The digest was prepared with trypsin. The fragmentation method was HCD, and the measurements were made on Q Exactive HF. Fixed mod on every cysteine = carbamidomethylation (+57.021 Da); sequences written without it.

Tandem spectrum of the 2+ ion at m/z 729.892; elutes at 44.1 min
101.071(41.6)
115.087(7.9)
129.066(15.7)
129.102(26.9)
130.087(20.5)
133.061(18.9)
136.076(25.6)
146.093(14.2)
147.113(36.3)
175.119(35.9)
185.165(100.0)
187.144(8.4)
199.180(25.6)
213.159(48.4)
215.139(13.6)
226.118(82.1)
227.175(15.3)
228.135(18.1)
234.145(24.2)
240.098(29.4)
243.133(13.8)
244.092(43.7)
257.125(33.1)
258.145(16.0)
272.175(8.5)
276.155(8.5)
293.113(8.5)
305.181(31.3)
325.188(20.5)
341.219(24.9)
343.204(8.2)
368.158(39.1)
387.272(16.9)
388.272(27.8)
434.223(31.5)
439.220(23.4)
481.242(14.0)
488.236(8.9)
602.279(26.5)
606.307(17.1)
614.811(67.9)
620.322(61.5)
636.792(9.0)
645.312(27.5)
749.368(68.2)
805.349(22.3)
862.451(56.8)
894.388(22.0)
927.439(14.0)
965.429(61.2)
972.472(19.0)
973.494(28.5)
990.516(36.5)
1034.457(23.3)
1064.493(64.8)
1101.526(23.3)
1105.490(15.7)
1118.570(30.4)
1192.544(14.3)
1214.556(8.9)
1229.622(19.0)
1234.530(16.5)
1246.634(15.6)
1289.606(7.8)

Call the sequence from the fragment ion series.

Precursor m/z = 729.892, charge = 2+, neutral mass = 1457.769 Da.

y ladder, read from the C-terminal end, beginning with water plus a proton (19.018):
y1 147.113: +128.095 = K
y2 234.145: +87.032 = S
y3 305.181: +71.036 = A
y4 434.223: +129.042 = E
y? 620.322: +186.099 = tentatively W, or S + V, order unknown
y? 749.368: +129.046 = E
y? 862.451: +113.083 = L/I
y? 990.516: +128.065 = Q
y? 1118.570: +128.054 = Q
y? 1246.634: +128.064 = Q
The last y ion falls 212.14 short of MH+, which corresponds to tentatively L/I + V, order unknown

b series, N-terminal residue first, counted from a proton (1.007):
b2 213.159: +212.152 = tentatively L/I + V, order unknown
b3 341.219: +128.060 = Q

Together the steps give (212.152 Da)QQQLE(186.099 Da)EASK, with each open stretch written as its mass. Read L as L or I.

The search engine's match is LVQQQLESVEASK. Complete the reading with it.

The gap of 212.152 is LV, calculated 212.152.
The gap of 186.099 is SV, calculated 186.100.
Its calculated mass is 1457.773 Da, and the precursor gives 1457.769.

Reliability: firm
Ion assignments:
101.07 → imm. Q
129.10 → y1-H2O
130.09 → y1-NH3
147.11 → y1
185.17 → a2
213.16 → b2
215.14 → int. LE-CO
228.14 → int. VQ
234.15 → y2
243.13 → int. LE
257.13 → int. QQ
305.18 → y3
341.22 → b3
434.22 → y4
614.81 → y11-H2O(2+)
620.32 → y6
749.37 → y7
862.45 → y8
973.49 → y9-NH3
990.52 → y9
1118.57 → y10
1246.63 → y11
Another precursor seems to contribute: GNPQVAYEYYEK, charge 2, m/z 730.84; its peaks: y2 276.16, y3 439.22, y4 602.28, y6 894.39, y7 965.43, y8 1064.49, y9 1192.54, y10 1289.61